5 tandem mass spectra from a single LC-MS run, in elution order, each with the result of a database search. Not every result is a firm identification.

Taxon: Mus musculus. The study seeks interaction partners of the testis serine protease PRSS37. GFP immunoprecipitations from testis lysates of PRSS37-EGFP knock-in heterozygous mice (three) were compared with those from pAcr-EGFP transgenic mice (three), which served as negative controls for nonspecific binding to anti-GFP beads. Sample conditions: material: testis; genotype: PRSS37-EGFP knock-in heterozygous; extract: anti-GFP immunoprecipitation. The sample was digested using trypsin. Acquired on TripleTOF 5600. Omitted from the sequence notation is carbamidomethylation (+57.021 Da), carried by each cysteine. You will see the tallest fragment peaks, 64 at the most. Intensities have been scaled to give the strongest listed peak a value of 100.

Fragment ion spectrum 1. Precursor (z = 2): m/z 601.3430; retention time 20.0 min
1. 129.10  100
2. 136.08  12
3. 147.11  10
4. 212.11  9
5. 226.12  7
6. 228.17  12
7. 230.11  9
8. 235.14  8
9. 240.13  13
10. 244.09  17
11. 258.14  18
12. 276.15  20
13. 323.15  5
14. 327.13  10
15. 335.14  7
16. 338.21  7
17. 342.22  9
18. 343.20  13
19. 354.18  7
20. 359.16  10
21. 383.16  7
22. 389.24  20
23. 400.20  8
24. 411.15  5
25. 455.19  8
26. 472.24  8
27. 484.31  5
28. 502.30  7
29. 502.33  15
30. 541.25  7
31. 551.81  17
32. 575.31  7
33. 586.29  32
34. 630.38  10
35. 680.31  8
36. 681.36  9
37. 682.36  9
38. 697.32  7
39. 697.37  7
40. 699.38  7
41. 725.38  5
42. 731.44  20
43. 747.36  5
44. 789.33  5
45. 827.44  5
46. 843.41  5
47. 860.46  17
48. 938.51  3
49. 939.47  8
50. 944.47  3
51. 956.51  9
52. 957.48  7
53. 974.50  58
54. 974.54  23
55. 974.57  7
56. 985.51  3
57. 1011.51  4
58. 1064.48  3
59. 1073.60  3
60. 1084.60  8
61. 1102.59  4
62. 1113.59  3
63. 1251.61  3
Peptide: VKNETQLLEK
Conf.: 99%
Next best: none in contention
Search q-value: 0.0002; From protein: Coiled-coil domain-containing protein 39 (Ccdc39, Q9D5Y1); Species: Mus musculus; Residues the ladder does not order: none
Peaks accounted for:
1. 129.10  100 [unknown]
2. 136.08  12 [unknown]
3. 147.11  10 [y1]
4. 212.11  9 [unknown]
5. 226.12  7 [unknown]
6. 228.17  12 [b2]
7. 230.11  9 [unknown]
8. 235.14  8 [unknown]
9. 240.13  13 [unknown]
10. 244.09  17 [unknown]
11. 258.14  18 [y2-H2O]
12. 276.15  20 [y2]
13. 323.15  5 [unknown]
14. 327.13  10 [unknown]
15. 335.14  7 [unknown]
16. 338.21  7 [unknown]
17. 342.22  9 [b3]
18. 343.20  13 [internal TQL]
19. 354.18  7 [unknown]
20. 359.16  10 [unknown]
21. 383.16  7 [unknown]
22. 389.24  20 [y3]
23. 400.20  8 [unknown]
24. 411.15  5 [unknown]
25. 455.19  8 [unknown]
26. 472.24  8 [internal ETQL]
27. 484.31  5 [y4-H2O]
28. 502.30  7 [unknown]
29. 502.33  15 [y4]
30. 541.25  7 [unknown]
31. 551.81  17 [y9++]
32. 575.31  7 [unknown]
33. 586.29  32 [unknown]
34. 630.38  10 [y5]
35. 680.31  8 [unknown]
36. 681.36  9 [unknown]
37. 682.36  9 [b6-H2O]
38. 697.32  7 [unknown]
39. 697.37  7 [unknown]
40. 699.38  7 [unknown]
41. 725.38  5 [unknown]
42. 731.44  20 [y6]
43. 747.36  5 [unknown]
44. 789.33  5 [unknown]
45. 827.44  5 [unknown]
46. 843.41  5 [unknown]
47. 860.46  17 [y7]
48. 938.51  3 [unknown]
49. 939.47  8 [unknown]
50. 944.47  3 [unknown]
51. 956.51  9 [y8-H2O]
52. 957.48  7 [y8-NH3]
53. 974.50  58 [y8]
54. 974.54  23 [unknown]
55. 974.57  7 [unknown]
56. 985.51  3 [unknown]
57. 1011.51  4 [unknown]
58. 1064.48  3 [unknown]
59. 1073.60  3 [unknown]
60. 1084.60  8 [y9-H2O]
61. 1102.59  4 [y9]
62. 1113.59  3 [unknown]
63. 1251.61  3 [unknown]

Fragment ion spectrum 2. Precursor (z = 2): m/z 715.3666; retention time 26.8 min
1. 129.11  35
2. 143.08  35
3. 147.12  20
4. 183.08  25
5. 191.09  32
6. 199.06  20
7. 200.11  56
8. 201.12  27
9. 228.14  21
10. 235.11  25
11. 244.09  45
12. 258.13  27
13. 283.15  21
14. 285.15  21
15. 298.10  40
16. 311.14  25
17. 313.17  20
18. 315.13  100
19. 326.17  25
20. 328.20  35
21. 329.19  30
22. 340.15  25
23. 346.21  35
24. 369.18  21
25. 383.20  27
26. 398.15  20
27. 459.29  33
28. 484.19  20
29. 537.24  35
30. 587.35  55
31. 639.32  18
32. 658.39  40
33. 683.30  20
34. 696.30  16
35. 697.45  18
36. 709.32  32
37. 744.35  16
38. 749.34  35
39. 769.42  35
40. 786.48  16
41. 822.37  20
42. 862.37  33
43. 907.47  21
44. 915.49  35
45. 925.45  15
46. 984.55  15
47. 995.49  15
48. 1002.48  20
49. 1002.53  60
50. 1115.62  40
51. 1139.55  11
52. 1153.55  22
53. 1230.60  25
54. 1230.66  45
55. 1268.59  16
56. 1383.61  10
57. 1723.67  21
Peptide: AQDLSEQAGALQAK
Conf.: 99%
Next best: none in contention
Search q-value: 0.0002; From protein: RIMS-binding protein 3 (Rimbp3, Q3V0F0); Species: Mus musculus; Residues the ladder does not order: A1-Q2, E6-Q7, G9-A10, Q12-A13
Peaks accounted for:
1. 129.11  35 [unknown]
2. 143.08  35 [unknown]
3. 147.12  20 [y1]
4. 183.08  25 [b2-NH3]
5. 191.09  32 [unknown]
6. 199.06  20 [unknown]
7. 200.11  56 [b2]
8. 201.12  27 [y2-NH3]
9. 228.14  21 [unknown]
10. 235.11  25 [unknown]
11. 244.09  45 [unknown]
12. 258.13  27 [unknown]
13. 283.15  21 [unknown]
14. 285.15  21 [unknown]
15. 298.10  40 [b3-NH3]
16. 311.14  25 [unknown]
17. 313.17  20 [unknown]
18. 315.13  100 [b3]
19. 326.17  25 [unknown]
20. 328.20  35 [unknown]
21. 329.19  30 [y3-NH3]
22. 340.15  25 [unknown]
23. 346.21  35 [y3]
24. 369.18  21 [unknown]
25. 383.20  27 [unknown]
26. 398.15  20 [unknown]
27. 459.29  33 [y4]
28. 484.19  20 [unknown]
29. 537.24  35 [unknown]
30. 587.35  55 [y6]
31. 639.32  18 [unknown]
32. 658.39  40 [y7]
33. 683.30  20 [unknown]
34. 696.30  16 [unknown]
35. 697.45  18 [unknown]
36. 709.32  32 [unknown]
37. 744.35  16 [unknown]
38. 749.34  35 [unknown]
39. 769.42  35 [y8-NH3]
40. 786.48  16 [unknown]
41. 822.37  20 [unknown]
42. 862.37  33 [unknown]
43. 907.47  21 [unknown]
44. 915.49  35 [y9]
45. 925.45  15 [unknown]
46. 984.55  15 [unknown]
47. 995.49  15 [unknown]
48. 1002.48  20 [unknown]
49. 1002.53  60 [y10]
50. 1115.62  40 [y11]
51. 1139.55  11 [unknown]
52. 1153.55  22 [unknown]
53. 1230.60  25 [unknown]
54. 1230.66  45 [unknown]
55. 1268.59  16 [unknown]
56. 1383.61  10 [unknown]
57. 1723.67  21 [unknown]

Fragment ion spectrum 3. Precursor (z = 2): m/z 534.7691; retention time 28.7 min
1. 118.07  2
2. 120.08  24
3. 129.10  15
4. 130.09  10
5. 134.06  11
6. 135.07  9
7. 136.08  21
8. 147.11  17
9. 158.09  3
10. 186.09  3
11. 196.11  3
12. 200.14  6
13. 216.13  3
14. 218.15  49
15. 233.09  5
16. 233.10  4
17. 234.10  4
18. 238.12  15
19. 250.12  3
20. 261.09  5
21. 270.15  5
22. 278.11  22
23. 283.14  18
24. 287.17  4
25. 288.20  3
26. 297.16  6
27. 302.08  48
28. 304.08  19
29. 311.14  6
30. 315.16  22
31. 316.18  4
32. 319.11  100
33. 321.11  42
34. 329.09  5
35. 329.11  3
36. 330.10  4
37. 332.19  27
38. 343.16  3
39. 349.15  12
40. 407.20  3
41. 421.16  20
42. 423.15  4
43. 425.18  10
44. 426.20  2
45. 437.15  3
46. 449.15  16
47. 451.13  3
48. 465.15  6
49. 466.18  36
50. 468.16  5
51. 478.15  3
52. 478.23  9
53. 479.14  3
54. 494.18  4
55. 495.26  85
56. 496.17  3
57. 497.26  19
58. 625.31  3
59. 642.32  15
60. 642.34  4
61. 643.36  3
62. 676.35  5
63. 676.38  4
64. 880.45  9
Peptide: TSGFSTAEIR
Conf.: 60%
Next best: anything else 40%
Peaks accounted for:
1. 118.07  2 [unknown]
2. 120.08  24 [Imm-F]
3. 129.10  15 [unknown]
4. 130.09  10 [unknown]
5. 134.06  11 [unknown]
6. 135.07  9 [unknown]
7. 136.08  21 [unknown]
8. 147.11  17 [unknown]
9. 158.09  3 [y1-NH3]
10. 186.09  3 [unknown]
11. 196.11  3 [unknown]
12. 200.14  6 [unknown]
13. 216.13  3 [unknown]
14. 218.15  49 [unknown]
15. 233.09  5 [unknown]
16. 233.10  4 [unknown]
17. 234.10  4 [unknown]
18. 238.12  15 [unknown]
19. 250.12  3 [unknown]
20. 261.09  5 [unknown]
21. 270.15  5 [unknown]
22. 278.11  22 [unknown]
23. 283.14  18 [unknown]
24. 287.17  4 [unknown]
25. 288.20  3 [y2]
26. 297.16  6 [unknown]
27. 302.08  48 [unknown]
28. 304.08  19 [unknown]
29. 311.14  6 [unknown]
30. 315.16  22 [unknown]
31. 316.18  4 [unknown]
32. 319.11  100 [unknown]
33. 321.11  42 [unknown]
34. 329.09  5 [unknown]
35. 329.11  3 [unknown]
36. 330.10  4 [unknown]
37. 332.19  27 [unknown]
38. 343.16  3 [unknown]
39. 349.15  12 [unknown]
40. 407.20  3 [unknown]
41. 421.16  20 [unknown]
42. 423.15  4 [unknown]
43. 425.18  10 [unknown]
44. 426.20  2 [unknown]
45. 437.15  3 [unknown]
46. 449.15  16 [unknown]
47. 451.13  3 [unknown]
48. 465.15  6 [unknown]
49. 466.18  36 [unknown]
50. 468.16  5 [unknown]
51. 478.15  3 [unknown]
52. 478.23  9 [unknown]
53. 479.14  3 [unknown]
54. 494.18  4 [unknown]
55. 495.26  85 [unknown]
56. 496.17  3 [unknown]
57. 497.26  19 [unknown]
58. 625.31  3 [unknown]
59. 642.32  15 [unknown]
60. 642.34  4 [unknown]
61. 643.36  3 [unknown]
62. 676.35  5 [y6]
63. 676.38  4 [unknown]
64. 880.45  9 [y8]

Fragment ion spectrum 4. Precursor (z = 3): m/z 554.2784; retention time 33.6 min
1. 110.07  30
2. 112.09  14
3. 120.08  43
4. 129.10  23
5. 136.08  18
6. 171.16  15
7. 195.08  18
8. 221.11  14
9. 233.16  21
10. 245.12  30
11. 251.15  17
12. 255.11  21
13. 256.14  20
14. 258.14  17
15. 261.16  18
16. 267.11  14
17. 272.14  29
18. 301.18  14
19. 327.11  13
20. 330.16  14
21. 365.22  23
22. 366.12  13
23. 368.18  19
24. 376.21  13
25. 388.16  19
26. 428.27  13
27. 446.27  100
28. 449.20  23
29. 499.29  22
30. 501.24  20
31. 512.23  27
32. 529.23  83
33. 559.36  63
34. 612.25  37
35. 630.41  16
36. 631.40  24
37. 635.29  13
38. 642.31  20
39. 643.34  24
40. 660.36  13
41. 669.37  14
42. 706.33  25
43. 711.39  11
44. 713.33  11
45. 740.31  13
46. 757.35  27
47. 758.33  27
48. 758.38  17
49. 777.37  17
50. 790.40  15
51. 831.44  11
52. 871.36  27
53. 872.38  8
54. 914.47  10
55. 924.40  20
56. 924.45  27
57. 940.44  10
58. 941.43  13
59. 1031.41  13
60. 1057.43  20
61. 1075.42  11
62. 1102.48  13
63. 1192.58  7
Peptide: RDQEIDNCALALSR
Conf.: 99%
Next best: none in contention
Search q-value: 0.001; From protein: Coiled-coil domain-containing protein 39 (Ccdc39, Q9D5Y1); Species: Mus musculus; Residues the ladder does not order: R1-D2, Q3-E4, N7-C8, A11-R14
Peaks accounted for:
1. 110.07  30 [unknown]
2. 112.09  14 [unknown]
3. 120.08  43 [unknown]
4. 129.10  23 [unknown]
5. 136.08  18 [unknown]
6. 171.16  15 [unknown]
7. 195.08  18 [unknown]
8. 221.11  14 [unknown]
9. 233.16  21 [unknown]
10. 245.12  30 [y2-NH3]
11. 251.15  17 [unknown]
12. 255.11  21 [b2-NH3]
13. 256.14  20 [unknown]
14. 258.14  17 [unknown]
15. 261.16  18 [unknown]
16. 267.11  14 [unknown]
17. 272.14  29 [b2]
18. 301.18  14 [unknown]
19. 327.11  13 [unknown]
20. 330.16  14 [unknown]
21. 365.22  23 [unknown]
22. 366.12  13 [unknown]
23. 368.18  19 [unknown]
24. 376.21  13 [unknown]
25. 388.16  19 [unknown]
26. 428.27  13 [unknown]
27. 446.27  100 [y4]
28. 449.20  23 [unknown]
29. 499.29  22 [unknown]
30. 501.24  20 [y9-H2O++]
31. 512.23  27 [unknown]
32. 529.23  83 [b4]
33. 559.36  63 [y5]
34. 612.25  37 [unknown]
35. 630.41  16 [unknown]
36. 631.40  24 [unknown]
37. 635.29  13 [b11-NH3++]
38. 642.31  20 [b5]
39. 643.34  24 [unknown]
40. 660.36  13 [unknown]
41. 669.37  14 [unknown]
42. 706.33  25 [unknown]
43. 711.39  11 [unknown]
44. 713.33  11 [unknown]
45. 740.31  13 [b6-NH3]
46. 757.35  27 [b6]
47. 758.33  27 [unknown]
48. 758.38  17 [unknown]
49. 777.37  17 [unknown]
50. 790.40  15 [unknown]
51. 831.44  11 [unknown]
52. 871.36  27 [unknown]
53. 872.38  8 [unknown]
54. 914.47  10 [unknown]
55. 924.40  20 [unknown]
56. 924.45  27 [unknown]
57. 940.44  10 [unknown]
58. 941.43  13 [unknown]
59. 1031.41  13 [b8]
60. 1057.43  20 [unknown]
61. 1075.42  11 [unknown]
62. 1102.48  13 [unknown]
63. 1192.58  7 [unknown]

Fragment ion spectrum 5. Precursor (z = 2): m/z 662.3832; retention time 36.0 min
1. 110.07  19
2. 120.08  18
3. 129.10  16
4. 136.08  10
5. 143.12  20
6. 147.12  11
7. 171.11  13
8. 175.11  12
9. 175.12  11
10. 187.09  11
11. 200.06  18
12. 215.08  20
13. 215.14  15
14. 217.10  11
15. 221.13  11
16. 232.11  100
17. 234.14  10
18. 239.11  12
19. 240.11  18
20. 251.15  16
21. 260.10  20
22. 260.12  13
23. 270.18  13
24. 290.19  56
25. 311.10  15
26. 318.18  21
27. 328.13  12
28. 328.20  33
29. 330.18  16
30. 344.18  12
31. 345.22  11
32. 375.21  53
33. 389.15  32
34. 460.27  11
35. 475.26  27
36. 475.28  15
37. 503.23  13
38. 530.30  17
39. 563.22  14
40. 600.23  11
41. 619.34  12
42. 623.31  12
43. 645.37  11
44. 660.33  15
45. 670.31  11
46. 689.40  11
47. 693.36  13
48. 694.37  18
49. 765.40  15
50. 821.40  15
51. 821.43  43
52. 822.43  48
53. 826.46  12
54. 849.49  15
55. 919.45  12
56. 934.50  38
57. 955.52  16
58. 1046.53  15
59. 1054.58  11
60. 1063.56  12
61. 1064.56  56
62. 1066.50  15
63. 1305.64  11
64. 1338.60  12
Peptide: IGVVEHTLLQSK
Conf.: 90%
Next best: none in contention
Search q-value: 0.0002; From protein: Intraflagellar transport protein 57 homolog (Ift57, Q8BXG3); Species: Mus musculus; Residues the ladder does not order: I1-G2, E5-H6, T7-L8, L9-K12
Peaks accounted for:
1. 110.07  19 [unknown]
2. 120.08  18 [unknown]
3. 129.10  16 [y1-H2O]
4. 136.08  10 [unknown]
5. 143.12  20 [a2]
6. 147.12  11 [unknown]
7. 171.11  13 [b2]
8. 175.11  12 [unknown]
9. 175.12  11 [unknown]
10. 187.09  11 [unknown]
11. 200.06  18 [unknown]
12. 215.08  20 [unknown]
13. 215.14  15 [unknown]
14. 217.10  11 [unknown]
15. 221.13  11 [unknown]
16. 232.11  100 [unknown]
17. 234.14  10 [unknown]
18. 239.11  12 [unknown]
19. 240.11  18 [unknown]
20. 251.15  16 [unknown]
21. 260.10  20 [unknown]
22. 260.12  13 [unknown]
23. 270.18  13 [b3]
24. 290.19  56 [unknown]
25. 311.10  15 [unknown]
26. 318.18  21 [b6++]
27. 328.13  12 [unknown]
28. 328.20  33 [unknown]
29. 330.18  16 [unknown]
30. 344.18  12 [unknown]
31. 345.22  11 [unknown]
32. 375.21  53 [unknown]
33. 389.15  32 [unknown]
34. 460.27  11 [unknown]
35. 475.26  27 [unknown]
36. 475.28  15 [unknown]
37. 503.23  13 [unknown]
38. 530.30  17 [unknown]
39. 563.22  14 [unknown]
40. 600.23  11 [unknown]
41. 619.34  12 [unknown]
42. 623.31  12 [unknown]
43. 645.37  11 [unknown]
44. 660.33  15 [unknown]
45. 670.31  11 [unknown]
46. 689.40  11 [unknown]
47. 693.36  13 [unknown]
48. 694.37  18 [unknown]
49. 765.40  15 [unknown]
50. 821.40  15 [unknown]
51. 821.43  43 [unknown]
52. 822.43  48 [unknown]
53. 826.46  12 [unknown]
54. 849.49  15 [b8]
55. 919.45  12 [unknown]
56. 934.50  38 [unknown]
57. 955.52  16 [y8]
58. 1046.53  15 [unknown]
59. 1054.58  11 [y9]
60. 1063.56  12 [unknown]
61. 1064.56  56 [unknown]
62. 1066.50  15 [unknown]
63. 1305.64  11 [unknown]
64. 1338.60  12 [unknown]